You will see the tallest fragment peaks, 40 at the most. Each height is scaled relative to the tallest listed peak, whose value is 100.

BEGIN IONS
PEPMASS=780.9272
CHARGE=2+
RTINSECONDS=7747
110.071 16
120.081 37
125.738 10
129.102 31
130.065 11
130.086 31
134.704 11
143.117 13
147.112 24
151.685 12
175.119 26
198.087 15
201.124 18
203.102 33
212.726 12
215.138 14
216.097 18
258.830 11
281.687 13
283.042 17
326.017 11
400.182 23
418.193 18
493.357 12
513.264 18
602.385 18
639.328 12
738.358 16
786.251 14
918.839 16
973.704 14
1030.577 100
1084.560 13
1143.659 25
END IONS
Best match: TTNTLGEELTQLIK
Confidence: 90%
Modifications: none
Calculated monoisotopic mass: 1559.8407 Da
Error: -0.5 ppm
Bonds covered: 5 of 13
Organism: Sparus aurata
Measured neutral mass: 1559.840 Da
Ions assigned:
mz,ion
1030.577,y_9+
203.102,b_2+
129.102,y_1-H2O+
130.086,y_1-NH3+
1143.659,y_10+
147.112,y_1+
400.182,b_4-H2O+
216.097,int TN
602.385,y_5+
513.264,b_5-H2O+
418.193,b_4+
198.087,int TN-H2O
215.138,int TL

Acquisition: Sample species: Sparus aurata. The digesting enzyme was trypsin. The experiment used Q Exactive as its mass spectrometer.